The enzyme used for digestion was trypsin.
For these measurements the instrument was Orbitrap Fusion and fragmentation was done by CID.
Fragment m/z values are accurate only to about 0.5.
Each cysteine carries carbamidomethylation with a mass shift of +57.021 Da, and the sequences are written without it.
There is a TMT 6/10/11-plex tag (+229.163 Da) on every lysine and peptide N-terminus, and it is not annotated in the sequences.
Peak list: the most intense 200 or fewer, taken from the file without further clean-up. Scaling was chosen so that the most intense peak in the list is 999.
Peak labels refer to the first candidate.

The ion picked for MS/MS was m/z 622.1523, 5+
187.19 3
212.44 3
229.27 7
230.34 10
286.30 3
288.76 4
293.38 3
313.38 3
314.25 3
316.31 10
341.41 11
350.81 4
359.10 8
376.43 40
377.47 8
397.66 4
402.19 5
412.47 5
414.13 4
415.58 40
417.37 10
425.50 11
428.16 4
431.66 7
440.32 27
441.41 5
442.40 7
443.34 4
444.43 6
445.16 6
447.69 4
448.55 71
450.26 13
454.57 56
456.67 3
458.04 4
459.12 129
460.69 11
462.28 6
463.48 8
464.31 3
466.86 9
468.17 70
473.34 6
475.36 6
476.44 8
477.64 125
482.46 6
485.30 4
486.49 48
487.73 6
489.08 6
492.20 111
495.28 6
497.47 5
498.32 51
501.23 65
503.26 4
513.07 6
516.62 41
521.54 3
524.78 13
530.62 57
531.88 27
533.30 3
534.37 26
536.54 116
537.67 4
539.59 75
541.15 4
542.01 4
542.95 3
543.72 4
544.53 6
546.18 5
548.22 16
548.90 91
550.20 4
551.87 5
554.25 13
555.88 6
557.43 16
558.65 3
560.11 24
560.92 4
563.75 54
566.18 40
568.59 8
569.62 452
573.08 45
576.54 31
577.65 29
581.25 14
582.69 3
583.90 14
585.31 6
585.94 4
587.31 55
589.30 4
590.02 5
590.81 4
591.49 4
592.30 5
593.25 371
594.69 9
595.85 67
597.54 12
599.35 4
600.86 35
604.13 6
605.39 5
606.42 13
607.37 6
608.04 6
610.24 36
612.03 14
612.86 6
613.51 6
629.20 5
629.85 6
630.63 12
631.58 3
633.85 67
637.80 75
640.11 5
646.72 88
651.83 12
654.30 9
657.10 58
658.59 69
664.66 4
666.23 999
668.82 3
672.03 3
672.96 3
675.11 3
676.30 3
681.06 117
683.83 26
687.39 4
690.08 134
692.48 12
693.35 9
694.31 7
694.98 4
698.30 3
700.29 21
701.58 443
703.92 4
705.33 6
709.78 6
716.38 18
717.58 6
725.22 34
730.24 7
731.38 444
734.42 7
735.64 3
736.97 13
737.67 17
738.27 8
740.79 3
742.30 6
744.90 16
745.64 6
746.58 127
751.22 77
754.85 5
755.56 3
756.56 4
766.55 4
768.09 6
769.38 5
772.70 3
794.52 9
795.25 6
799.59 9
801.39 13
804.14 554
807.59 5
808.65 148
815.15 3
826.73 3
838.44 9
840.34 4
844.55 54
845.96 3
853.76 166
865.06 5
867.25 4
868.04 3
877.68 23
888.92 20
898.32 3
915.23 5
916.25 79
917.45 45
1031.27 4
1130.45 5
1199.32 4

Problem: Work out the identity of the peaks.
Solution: y1 +K 376.43; y3 +VT 576.54; y8(2+) 666.23; y9(2+) +A 701.58; y10(2+) +V 751.22; y11(2+) +D 808.65; b6(2+) 595.85; b7(2+) +T 646.72; b8(2+) +S 690.08; b9(2+) +I 746.58; b10(2+) +D 804.14; b11(2+) +V 853.76; b12(2+) +A 888.92; b14(3+) +GK 731.38; b8-18(2+) 681.06; y6(2+) or y2-18 459.12; y1 M+1 377.47

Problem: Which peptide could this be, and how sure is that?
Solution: ESKEEETSIDVAGKPNEVTK [99%]